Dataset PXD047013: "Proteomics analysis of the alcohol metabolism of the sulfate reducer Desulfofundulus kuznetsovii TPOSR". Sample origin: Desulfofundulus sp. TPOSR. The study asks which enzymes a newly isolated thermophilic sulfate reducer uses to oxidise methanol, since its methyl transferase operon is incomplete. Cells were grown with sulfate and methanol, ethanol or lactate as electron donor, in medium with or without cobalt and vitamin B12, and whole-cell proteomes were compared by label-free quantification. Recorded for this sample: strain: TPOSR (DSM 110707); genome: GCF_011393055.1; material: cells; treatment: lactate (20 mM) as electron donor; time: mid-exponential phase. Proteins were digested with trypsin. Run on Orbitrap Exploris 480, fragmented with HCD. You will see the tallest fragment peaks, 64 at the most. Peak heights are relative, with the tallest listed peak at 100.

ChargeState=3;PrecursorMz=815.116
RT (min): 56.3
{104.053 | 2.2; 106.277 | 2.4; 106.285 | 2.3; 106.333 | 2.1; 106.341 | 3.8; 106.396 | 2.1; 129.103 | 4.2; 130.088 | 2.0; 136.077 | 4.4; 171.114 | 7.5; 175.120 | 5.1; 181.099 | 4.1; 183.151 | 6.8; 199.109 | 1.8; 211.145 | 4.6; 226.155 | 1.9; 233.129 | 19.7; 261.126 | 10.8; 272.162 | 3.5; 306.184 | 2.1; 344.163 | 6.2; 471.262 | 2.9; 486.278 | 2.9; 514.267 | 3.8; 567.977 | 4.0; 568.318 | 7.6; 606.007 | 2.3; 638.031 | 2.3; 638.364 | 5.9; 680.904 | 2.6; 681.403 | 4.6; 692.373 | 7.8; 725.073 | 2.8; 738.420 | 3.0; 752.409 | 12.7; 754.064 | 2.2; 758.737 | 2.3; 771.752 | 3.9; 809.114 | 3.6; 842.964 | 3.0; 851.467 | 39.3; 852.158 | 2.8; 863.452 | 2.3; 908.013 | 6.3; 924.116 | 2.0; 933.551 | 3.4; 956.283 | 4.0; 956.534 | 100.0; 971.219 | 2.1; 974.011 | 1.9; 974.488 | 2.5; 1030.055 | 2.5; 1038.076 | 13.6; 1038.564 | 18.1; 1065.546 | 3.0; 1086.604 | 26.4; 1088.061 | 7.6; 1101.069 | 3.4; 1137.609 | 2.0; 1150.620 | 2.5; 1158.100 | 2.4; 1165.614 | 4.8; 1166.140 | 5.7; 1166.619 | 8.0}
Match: IGTPYPLPEDLVLEFLSRVER (confident, 99%)
Modifications: none | Calculated monoisotopic mass: 2442.3159 Da | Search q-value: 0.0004 | Measured neutral mass: 2442.326 Da
What each peak is:
175.12,y(1)
680.90,y(11) 2+
738.42,y(12) 2+
851.47,y(14) 2+
908.01,y(15) 2+
956.53,y(16) 2+
1038.08,y(17) 2+
1086.60,y(18) 2+
171.11,b(2)
272.16,b(3)
842.96,y(14)-NH3 2+
514.27,b(5)-H2O
809.11,parent-H2O 3+
181.10,int(TP-H2O)
183.15,int(PL-CO)
199.11,int(TP)
211.15,int(PL)
233.13,int(PY-CO)
261.13,int(PY)
471.26,int(PYPL)
568.32,int(PYPLP)
136.08,imm(Y)